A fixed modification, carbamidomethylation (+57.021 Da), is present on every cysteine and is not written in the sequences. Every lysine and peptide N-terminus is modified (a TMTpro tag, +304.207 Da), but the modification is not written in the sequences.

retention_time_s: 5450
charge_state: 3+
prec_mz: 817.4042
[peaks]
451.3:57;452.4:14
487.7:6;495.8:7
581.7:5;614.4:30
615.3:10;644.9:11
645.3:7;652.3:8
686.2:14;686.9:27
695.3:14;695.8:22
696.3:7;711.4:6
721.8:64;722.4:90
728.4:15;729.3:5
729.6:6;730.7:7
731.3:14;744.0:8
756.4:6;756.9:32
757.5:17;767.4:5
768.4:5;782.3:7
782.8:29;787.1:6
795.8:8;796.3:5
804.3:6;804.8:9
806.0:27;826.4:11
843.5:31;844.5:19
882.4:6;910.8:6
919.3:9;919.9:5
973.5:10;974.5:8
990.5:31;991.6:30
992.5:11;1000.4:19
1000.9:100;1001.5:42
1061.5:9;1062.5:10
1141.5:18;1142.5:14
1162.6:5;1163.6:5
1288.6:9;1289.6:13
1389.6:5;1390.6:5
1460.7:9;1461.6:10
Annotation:
1000.9 → b15++
721.8 → b11-H2O++
451.3 → y1
990.5 → y5
843.5 → y4
614.4 → y2
695.8 → b10++
844.5 → y4 isotope
1141.5 → b8
728.4 → y3
731.3 → b11++
452.4 → y1 isotope
1142.5 → b8 isotope
686.2 → b10-H2O++
826.4 → y4-NH3
644.9 → b9++
615.3 → y2 isotope
973.5 → y5-NH3
919.3 → b14++
804.8 → b12++
1061.5 → y6
1288.6 → b9
1460.7 → b11
652.3 → b3
974.5 → y5-NH3 isotope
495.8 → y5++
882.4 → b5
711.4 → y3-NH3
1390.6 → b10 isotope
1389.6 → b10
767.4 → b4
1162.6 → y7
581.7 → y7++
729.3 → y3 isotope
Suggested sequence: SFLDDSGDFTAFDNYK
Match confidence: secure
Modifications: only the fixed ones
Matched intensity: 56%
Bonds covered: 11 of 15
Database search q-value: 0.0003
Protein: ABC alpha-glucoside transporter, inner membrane subunit AglF (KY5_3137, A0A291Q9J9)
Location: 57-72
Organism: Streptomyces formicae

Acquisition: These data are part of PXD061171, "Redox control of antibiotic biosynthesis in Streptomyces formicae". Biological source: Streptomyces formicae. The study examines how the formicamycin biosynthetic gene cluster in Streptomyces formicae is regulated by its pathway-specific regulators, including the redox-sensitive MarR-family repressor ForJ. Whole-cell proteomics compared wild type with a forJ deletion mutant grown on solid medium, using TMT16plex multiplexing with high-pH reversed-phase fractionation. Sample details: material: whole-cell biomass; medium: SFM agar; time: 5 days growth. Protease for the digest: trypsin. Instrument used: Orbitrap Eclipse. Fragmentation used: CID. The fragment scans are low resolution (about ±0.5 m/z).